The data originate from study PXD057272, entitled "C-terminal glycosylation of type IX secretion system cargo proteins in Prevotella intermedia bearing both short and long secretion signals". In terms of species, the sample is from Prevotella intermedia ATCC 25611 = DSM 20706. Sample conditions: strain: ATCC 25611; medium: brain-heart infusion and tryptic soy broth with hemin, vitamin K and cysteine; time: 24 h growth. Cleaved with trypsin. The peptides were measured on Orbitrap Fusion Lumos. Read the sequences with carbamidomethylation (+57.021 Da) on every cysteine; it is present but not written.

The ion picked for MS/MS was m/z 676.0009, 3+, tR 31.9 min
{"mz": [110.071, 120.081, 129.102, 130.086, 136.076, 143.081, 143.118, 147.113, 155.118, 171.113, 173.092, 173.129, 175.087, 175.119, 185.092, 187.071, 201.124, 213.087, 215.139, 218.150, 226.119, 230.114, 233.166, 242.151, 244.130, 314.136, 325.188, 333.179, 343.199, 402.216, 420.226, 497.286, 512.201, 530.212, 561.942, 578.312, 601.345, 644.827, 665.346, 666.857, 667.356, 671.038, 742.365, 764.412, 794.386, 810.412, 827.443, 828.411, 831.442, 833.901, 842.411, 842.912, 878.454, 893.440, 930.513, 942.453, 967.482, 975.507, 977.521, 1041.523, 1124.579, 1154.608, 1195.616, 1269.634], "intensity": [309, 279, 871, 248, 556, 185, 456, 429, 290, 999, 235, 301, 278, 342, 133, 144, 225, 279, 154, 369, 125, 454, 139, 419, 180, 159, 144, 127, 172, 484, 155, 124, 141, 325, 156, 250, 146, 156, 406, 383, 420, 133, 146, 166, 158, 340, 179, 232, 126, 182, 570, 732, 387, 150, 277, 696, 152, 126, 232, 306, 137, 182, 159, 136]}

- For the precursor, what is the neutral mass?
  The neutral mass is 2024.981 Da, from (m/z − 1.00728) × 3.

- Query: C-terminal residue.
  It is arginine (R).

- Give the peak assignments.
  175.12: y1 +R; 578.31: y5; 665.35: y6 +S; 333.18: y6²⁺; 828.41: y7 +Y; 942.45: y8 +N; 1041.52: y9 +V; 1154.61: y10 +L; 1269.63: y11 +D; 842.41: y15²⁺; 171.11: b2 +VA; 242.15: b3 +A; 343.20: b4 +T; 601.35: y6-CH4SO; 764.41: y7-CH4SO; 878.45: y8-CH4SO; 977.52: y9-CH4SO; 810.41: y15-CH4SO²⁺; 833.90: y15-NH3²⁺; 325.19: b4-H2O; 967.48: b10-H2O; 143.12: a2; 226.12: int(AAT-H2O); 244.13: int(AAT); 314.14: int(TPD); 530.21: int(PDTTD); 136.08: imm. Y; 842.91: y15²⁺+i

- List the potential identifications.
  1) VAATPDTTDLVNYSGAM[Oxidation]KR (0.99)

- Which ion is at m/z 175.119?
  Ion y1 is the peak at m/z 175.119: the last residue (R), charge 1+.